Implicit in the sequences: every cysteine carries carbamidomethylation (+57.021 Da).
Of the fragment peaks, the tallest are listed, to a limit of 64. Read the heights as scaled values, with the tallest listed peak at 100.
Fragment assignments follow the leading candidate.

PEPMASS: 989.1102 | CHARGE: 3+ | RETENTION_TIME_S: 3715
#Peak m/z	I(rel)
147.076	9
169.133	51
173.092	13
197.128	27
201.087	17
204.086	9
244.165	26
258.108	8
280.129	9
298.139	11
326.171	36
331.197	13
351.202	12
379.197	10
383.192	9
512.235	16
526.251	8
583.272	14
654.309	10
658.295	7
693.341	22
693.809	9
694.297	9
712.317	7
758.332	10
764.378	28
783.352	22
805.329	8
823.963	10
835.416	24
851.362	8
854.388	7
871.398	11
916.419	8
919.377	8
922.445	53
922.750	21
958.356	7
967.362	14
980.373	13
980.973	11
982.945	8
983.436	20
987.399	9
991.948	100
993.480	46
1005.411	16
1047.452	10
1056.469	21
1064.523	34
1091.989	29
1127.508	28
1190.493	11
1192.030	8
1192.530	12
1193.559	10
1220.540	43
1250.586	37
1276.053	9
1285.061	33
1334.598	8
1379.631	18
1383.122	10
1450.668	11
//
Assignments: internal-PV-CO 169.133 | a2 173.092 | internal-PV 197.128 | b2 201.087 | y2 244.165 | internal-GEA 258.108 | b3-H2O 280.129 | b3 298.139 | internal-PVE 326.171 | y3 331.197 | b4-H2O 379.197 | internal-PVEG 383.192 | internal-PVEGE 512.235 | b5 526.251 | b6 583.272 | y7 693.341 | b7 712.317 | y8 764.378 | b8 783.352 | y9 835.416 | b9 854.388 | y10 922.445 | precursor-NH3³⁺ 983.436 | b10-H2O 987.399 | y11 993.480 | b10 1005.411 | y23²⁺ 1056.469 | y12 1064.523 | y24²⁺ 1091.989 | y25²⁺ 1127.508 | y26²⁺ 1192.030 | y26²⁺ 13C 1192.530 | y13 1193.559 | y27²⁺ 1220.540 | y14 1250.586 | y28-H2O²⁺ 1276.053 | y28²⁺ 1285.061 | y29²⁺ 1334.598 | y15 1379.631 | y30²⁺ 1383.122 | y16 1450.668
Peptide call: EAPVEGEAAEPGSPTAAEGEAASAASSTSSPK + a sodium ion in place of a proton (+21.982 Da) (site open)
Assignment confidence: highly likely, 90%
Source protein: Myristoylated alanine-rich C-kinase substrate (MARCKS, P12624)

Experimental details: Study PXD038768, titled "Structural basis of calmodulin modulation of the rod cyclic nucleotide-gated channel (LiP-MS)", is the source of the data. Origin (species): Bos taurus. Conditions of this sample: material: rod outer segment membranes. Proteins were cut into peptides with trypsin. Spectra were acquired by HCD fragmentation; the instrument was Orbitrap Exploris 480.